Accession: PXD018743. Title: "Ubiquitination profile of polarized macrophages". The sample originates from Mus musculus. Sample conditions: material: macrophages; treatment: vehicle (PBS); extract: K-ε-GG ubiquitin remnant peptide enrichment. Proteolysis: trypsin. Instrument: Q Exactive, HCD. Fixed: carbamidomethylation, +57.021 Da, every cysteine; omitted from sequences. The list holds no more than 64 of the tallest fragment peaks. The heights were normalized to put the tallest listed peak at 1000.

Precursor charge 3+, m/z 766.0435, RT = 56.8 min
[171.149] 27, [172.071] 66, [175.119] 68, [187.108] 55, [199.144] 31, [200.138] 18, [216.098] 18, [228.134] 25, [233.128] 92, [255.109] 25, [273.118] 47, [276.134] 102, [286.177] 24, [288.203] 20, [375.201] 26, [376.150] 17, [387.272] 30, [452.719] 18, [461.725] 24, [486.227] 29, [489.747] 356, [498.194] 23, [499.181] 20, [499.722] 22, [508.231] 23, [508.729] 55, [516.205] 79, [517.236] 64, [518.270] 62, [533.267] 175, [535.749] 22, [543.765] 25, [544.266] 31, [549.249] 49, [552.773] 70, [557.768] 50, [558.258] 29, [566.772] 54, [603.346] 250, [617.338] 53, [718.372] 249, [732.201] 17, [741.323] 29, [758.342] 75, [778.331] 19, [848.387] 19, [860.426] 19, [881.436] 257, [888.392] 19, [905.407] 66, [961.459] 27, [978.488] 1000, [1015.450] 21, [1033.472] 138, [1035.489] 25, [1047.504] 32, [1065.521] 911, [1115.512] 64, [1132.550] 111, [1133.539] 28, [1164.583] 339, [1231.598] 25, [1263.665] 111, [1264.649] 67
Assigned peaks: y(1) 175.119, y(2) 288.203, y(3) 387.272, y(5) 603.346, y(6) 718.372, y(7) 881.436, y(8) 978.488, y(8) 2+ 489.747, y(9) 1065.521, y(9) 2+ 533.267, y(10) 1164.583, y(11) 1263.665, b(2) 172.071, b(3) 273.118, b(5) 516.205, b(6) 758.342, b(7) 905.407, b(8) 1033.472, b(8) 2+ 517.236, b(9) 2+ 566.772, b(10) 1231.598, y(8)-NH3 961.459, y(9)-H2O 1047.504, b(3)-H2O 255.109, b(5)-H2O 498.194, b(5)-NH3 499.181, b(6)-NH3 741.323, b(7)-NH3 888.392, b(8)-H2O 1015.450, b(8)-H2O 2+ 508.231, b(8)-NH3 2+ 508.729, b(9)-NH3 1115.512, b(9)-H2O 2+ 557.768, b(9)-NH3 2+ 558.258, internal VV-CO 171.149, internal VS 187.108, internal VV 199.144, internal QV-CO 200.138, internal TN 216.098, internal QV 228.134, internal FQ 276.134, internal VVS 286.177, internal FQV 375.201, internal PYD 376.150, internal NEK(gg) 486.227, internal K(gg)FQ 518.270, internal K(gg)FQV 617.338
Putative IDs:
1. NGTNEK(gg)FQVVSPYDSEVLR | very high, 99%
Mods: a diglycine remnant of ubiquitin on K6
Precursor mass error: -1.9 ppm
Matched intensity: 89%
Bond coverage: 15 of 18
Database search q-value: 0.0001
Precursor neutral mass: 2295.109 Da